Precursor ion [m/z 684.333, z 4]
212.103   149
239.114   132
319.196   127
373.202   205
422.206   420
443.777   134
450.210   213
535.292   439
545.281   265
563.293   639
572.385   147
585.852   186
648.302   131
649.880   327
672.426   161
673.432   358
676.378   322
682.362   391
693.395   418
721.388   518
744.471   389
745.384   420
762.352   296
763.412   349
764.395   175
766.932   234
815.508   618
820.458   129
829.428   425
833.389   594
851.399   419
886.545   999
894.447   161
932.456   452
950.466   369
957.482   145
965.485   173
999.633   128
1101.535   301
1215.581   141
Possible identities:
* HTGPGILSMANAGPNTNGSQFFICTAK - 0.99
Calculated monoisotopic mass: 2733.3003 Da; Bonds covered: 15 of 26; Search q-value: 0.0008
Peak identities:
212.10  GPG internal
239.11  b2
319.20  y3
373.20  b8-H2O²⁺
422.21  y4
450.21  b5
535.29  y5
545.28  b6-H2O
563.29  b6
676.38  b7
682.36  y6
763.41  b8
829.43  y7
894.45  b9
957.48  y8
965.49  b10
1101.54  y10
1215.58  y11

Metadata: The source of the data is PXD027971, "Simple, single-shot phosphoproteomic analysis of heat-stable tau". The study covers Macaca mulatta and Rattus norvegicus. Proteins were proteolysed with trypsin. Acquisition was done on Q Exactive.